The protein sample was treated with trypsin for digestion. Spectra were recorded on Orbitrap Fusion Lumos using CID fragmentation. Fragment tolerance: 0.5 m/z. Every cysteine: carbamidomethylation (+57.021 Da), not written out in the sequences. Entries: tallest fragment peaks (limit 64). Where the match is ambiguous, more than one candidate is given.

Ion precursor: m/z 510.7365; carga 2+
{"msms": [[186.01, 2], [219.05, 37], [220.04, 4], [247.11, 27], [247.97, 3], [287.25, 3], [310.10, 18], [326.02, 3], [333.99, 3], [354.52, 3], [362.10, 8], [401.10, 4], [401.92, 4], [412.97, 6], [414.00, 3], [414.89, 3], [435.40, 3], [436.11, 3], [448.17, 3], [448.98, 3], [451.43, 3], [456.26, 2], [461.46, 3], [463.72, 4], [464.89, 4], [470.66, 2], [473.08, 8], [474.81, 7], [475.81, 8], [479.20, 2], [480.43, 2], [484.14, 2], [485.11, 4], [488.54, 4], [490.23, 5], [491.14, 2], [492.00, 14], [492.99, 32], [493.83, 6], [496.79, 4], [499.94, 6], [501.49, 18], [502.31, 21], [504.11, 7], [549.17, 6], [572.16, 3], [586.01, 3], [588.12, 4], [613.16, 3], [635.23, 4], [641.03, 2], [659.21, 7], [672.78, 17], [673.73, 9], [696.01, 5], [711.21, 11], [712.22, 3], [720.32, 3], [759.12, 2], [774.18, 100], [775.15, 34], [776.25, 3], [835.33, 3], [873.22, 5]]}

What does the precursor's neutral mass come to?
It comes to 1019.458 Da, via (m/z − 1.00728) × 2.

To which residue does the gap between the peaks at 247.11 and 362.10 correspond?
Gap: 114.99 | Match: aspartate (D) | Residue mass: 115.03

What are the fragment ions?
310.10 = y2 +YK, 572.16 = y4 +FD, 659.21 = y5 +S, 774.18 = y6 +D, 247.11 = b2 +FV, 362.10 = b3 +D, 711.21 = b6 +SFD, 219.05 = a2, 501.49 = prec-H2O²⁺, 712.22 = b6 13C, 775.15 = y6 13C

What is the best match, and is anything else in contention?
FVDSFDYK
Certainty: very likely

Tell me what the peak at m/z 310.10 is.
Assignment for m/z 310.10: y2, i.e. the last 2 residues (YK), charge 1+.

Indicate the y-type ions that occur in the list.
y2, y4, y5 and y6.

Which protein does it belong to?
Peptidase S1 domain-containing protein (PIBRA_LOCUS12789, A0A9P0TWU4, Pieris brassicae), residues 128 to 135 (other genes whose proteins hold it: 2).